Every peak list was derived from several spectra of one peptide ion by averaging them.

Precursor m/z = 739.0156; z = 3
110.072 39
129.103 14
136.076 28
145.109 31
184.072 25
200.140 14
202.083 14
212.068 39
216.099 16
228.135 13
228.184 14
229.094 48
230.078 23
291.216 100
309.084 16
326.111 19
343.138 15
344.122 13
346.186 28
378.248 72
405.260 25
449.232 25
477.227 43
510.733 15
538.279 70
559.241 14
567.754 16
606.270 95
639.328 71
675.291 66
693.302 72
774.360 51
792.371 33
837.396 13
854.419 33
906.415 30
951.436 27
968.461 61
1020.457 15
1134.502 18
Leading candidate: (+144.10)-SNMESVNNNINNTTC(+57.02)SK(+144.10)
Conf.: 99%
Mods: an iTRAQ 4-plex tag on the N-terminus, carbamidomethylation on C15 and an iTRAQ 4-plex tag on K17
Chemical formula: C81[13C]6H147N27[15N]2O34S2
Monoisotopic mass: 2214.0249 Da
Intensity explained: 77%
Residues the ladder does not order: S1-N2, N12-T13
Peaks accounted for: 291.216 y1 +K(+144.10), 378.248 y2 +S, 538.279 y3 +C(+57.02), 639.328 y4 +T, 854.419 y6 +NT, 968.461 y7 +N, 346.186 b2 +(+144.10)-SN, 477.227 b3 +M, 606.270 b4 +E, 693.302 b5 +S, 792.371 b6 +V, 906.415 b7 +N, 1020.457 b8 +N, 1134.502 b9 +N, 837.396 y6-NH3, 951.436 y7-NH3, 675.291 b5-H2O, 774.360 b6-H2O, 449.232 a3, 200.140 internal-NI-CO, 216.099 internal-NT, 228.135 internal-NI, 229.094 internal-NN, 343.138 internal-NNN, 145.109 tag ion

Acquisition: The sample was taken from Plasmodium falciparum. The fragmentation method was HCD.